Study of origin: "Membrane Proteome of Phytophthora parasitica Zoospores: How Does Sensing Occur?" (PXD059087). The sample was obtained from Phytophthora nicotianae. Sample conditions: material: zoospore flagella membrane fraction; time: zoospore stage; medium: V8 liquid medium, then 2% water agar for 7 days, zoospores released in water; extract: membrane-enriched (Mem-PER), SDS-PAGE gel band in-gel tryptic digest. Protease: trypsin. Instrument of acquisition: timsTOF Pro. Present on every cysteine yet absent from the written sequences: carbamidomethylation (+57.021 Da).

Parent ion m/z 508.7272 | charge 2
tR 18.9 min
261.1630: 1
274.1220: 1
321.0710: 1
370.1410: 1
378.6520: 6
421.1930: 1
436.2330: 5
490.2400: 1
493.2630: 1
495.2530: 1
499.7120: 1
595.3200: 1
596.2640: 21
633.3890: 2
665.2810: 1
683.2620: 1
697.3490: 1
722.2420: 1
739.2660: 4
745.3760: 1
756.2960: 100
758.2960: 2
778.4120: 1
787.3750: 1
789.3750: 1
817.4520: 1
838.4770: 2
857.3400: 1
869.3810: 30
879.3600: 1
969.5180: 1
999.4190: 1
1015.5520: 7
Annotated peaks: b2 at 261.16, internal LC at 274.12, internal CC at 321.07, y5-NH3^2 at 370.14, y5^2 at 378.65, b3 at 421.19, y3 at 436.23, y4 at 596.26, y5-NH3 at 739.27, y5 at 756.30, y6 at 869.38
Top candidate: FLCCFNR
Assignment confidence: almost certain
PTMs: only the fixed ones | Elemental formula: C44H65N13O11S2 | Bond coverage: 4 of 6 | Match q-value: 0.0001 | Neutral mass: 1015.440 Da